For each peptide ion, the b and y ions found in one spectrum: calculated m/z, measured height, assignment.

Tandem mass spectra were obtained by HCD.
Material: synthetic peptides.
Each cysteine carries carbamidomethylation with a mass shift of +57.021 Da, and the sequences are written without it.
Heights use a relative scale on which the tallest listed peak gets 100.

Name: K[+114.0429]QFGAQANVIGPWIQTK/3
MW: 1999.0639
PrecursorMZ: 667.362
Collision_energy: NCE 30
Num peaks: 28
147.11 4 y1
248.16 5 y2
323.67 3 b5^2
371.20 9 b2
376.22 16 y3
386.72 25 y6^2
387.70 13 b6^2
415.23 7 y7^2
423.22 14 b7^2
480.24 19 b8^2
489.30 17 y4
518.27 7 b3
529.77 30 b9^2
575.29 6 b4
613.85 3 y11^2
646.33 22 b5
663.35 3 b12^2
675.38 9 y5
756.39 3 b13^2
772.44 41 y6
774.39 23 b6
829.46 100 y7
845.43 16 b7
942.54 56 y8
959.47 29 b8
1058.54 19 b9
1155.65 3 y10
1171.62 2 b10

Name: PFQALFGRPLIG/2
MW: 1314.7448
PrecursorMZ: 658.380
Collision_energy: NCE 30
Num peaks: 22
189.12 6 y2
245.13 75 b2
373.19 96 b3
399.26 13 y4
444.22 63 b4
459.25 8 b8^2
507.78 6 b9^2
536.32 2 y10^2
555.36 6 y5
557.31 18 b5
564.32 18 b10^2
609.85 1 y11^2
612.38 63 y6
620.86 7 b11^2
704.38 7 b6
759.45 100 y7
872.54 70 y8
917.50 11 b8
943.57 88 y9
1071.63 65 y10
1127.64 4 b10
1218.70 19 y11

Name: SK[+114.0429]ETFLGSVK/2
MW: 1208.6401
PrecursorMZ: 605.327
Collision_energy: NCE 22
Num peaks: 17
147.11 9 y1
246.18 5 y2
330.18 37 b2
333.21 5 y3
390.23 19 y4
459.22 22 b3
503.32 11 y5
560.27 6 b4
561.81 16 y9^2
650.39 14 y6
707.34 7 b5
751.43 37 y7
820.42 11 b6
877.44 3 b7
880.48 100 y8
964.47 5 b8
1063.54 7 b9

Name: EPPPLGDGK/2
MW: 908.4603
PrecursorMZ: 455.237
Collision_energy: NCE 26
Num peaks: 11
147.11 3 y1
204.13 16 y2
227.10 4 b2
293.66 4 y6^2
319.16 2 y3
342.19 97 y7^2
376.18 17 y4
390.72 6 y8^2
489.27 7 y5
586.32 60 y6
683.37 100 y7

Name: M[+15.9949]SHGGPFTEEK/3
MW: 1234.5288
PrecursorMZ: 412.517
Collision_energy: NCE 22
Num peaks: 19
147.11 5 y1
243.59 4 b5^2
253.63 15 y4^2
276.16 18 y2
292.12 13 b6^2
365.65 10 b7^2
375.69 19 y6^2
404.20 2 y7^2
405.20 16 y3
416.18 5 b8^2
486.18 33 b5
501.24 3 y9^2
506.25 100 y4
544.75 17 y10^2
583.23 3 b6
653.31 36 y5
730.30 13 b7
750.37 5 y6
864.41 2 y8

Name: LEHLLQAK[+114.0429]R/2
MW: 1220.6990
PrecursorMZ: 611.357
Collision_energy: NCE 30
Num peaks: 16
175.12 11 y1
243.13 7 b2
380.19 53 b3
417.26 4 y2
488.29 15 y3
490.29 100 y7^2
493.28 22 b4
554.81 13 y8^2
606.36 8 b5
616.35 34 y4
729.44 82 y5
734.42 5 b6
805.46 3 b7
842.52 54 y6
979.58 16 y7
1047.59 3 b8

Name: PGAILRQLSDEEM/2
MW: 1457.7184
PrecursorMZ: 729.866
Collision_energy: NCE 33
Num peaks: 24
150.06 64 y1
155.08 51 b2
226.12 100 b3
279.10 11 y2
339.20 46 b4
368.73 13 b7^2
425.27 11 b8^2
452.29 22 b5
468.78 7 b9^2
526.30 74 b10^2
590.82 53 b11^2
608.39 21 b6
655.34 23 b12^2
736.45 16 b7
849.53 49 b8
936.56 27 b9
1007.45 24 y8
1051.59 77 b10
1120.53 37 y9
1180.63 69 b11
1233.61 14 y10
1304.65 13 y11
1309.67 25 b12
1361.67 29 y12

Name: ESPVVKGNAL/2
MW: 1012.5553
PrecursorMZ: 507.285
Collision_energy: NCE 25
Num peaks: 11
132.10 28 y1
203.14 11 y2
217.08 7 b2
399.25 100 y8^2
413.20 7 b4
441.74 8 b9^2
442.76 3 y9^2
502.30 11 y5
601.37 15 y6
700.44 5 y7
797.49 20 y8

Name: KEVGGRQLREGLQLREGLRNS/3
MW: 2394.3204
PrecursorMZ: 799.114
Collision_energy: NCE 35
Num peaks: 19
220.09 5 y2
258.14 7 b2
357.21 5 b3
376.19 3 y3
512.80 10 b9^2
546.30 20 y5
577.33 8 b10^2
621.85 24 y11^2
627.36 8 b6
675.34 14 y6
726.41 51 b13^2
755.42 12 b7
764.42 100 y13^2
861.00 7 b15^2
868.50 5 b8
884.99 5 y15^2
925.52 5 b16^2
1010.57 7 b18^2
1024.60 7 b9